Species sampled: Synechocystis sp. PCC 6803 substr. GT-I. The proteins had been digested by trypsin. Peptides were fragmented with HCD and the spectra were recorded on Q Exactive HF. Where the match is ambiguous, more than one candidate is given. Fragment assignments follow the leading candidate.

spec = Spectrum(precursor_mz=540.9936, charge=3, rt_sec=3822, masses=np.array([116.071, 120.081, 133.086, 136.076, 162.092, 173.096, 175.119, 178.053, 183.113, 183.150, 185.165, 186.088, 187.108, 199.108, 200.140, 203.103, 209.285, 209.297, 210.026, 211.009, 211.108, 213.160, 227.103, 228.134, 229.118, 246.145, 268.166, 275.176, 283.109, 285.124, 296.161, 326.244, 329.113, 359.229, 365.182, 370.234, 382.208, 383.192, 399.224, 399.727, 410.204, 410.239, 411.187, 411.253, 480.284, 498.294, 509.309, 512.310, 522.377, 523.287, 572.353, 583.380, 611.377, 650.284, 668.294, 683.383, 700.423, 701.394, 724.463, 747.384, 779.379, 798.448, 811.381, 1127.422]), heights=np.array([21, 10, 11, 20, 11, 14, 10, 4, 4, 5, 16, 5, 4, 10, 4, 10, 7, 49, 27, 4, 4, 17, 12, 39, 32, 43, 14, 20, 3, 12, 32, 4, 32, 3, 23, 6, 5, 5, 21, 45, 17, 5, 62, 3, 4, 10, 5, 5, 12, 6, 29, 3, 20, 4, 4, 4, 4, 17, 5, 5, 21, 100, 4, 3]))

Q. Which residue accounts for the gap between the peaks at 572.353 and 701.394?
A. That is a gap of 129.041, so it matches glutamate (E) (residue mass 129.043).

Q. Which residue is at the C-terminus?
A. R = arginine.

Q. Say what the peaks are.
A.
175.12	y(1)
185.17	a(2)
213.16	b(2)
326.24	b(3)
383.19	int VPEG
399.22	int LGLD
399.73	y(7)++
572.35	y(5)
583.38	a(6)
611.38	b(6)
683.38	y(6)-H2O
701.39	y(6)
724.46	b(7)
798.45	y(7)

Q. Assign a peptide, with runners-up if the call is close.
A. VLLGLDIVPEGLQVR - 0.98

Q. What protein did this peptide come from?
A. Circadian clock protein KaiB3 (kaiB3, Q55819), residues 84 to 98.

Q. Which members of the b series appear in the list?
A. b2, b3, b6 and b7.

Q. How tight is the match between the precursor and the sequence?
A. Calculated m/z 540.9943 implies an error of -1.3 ppm.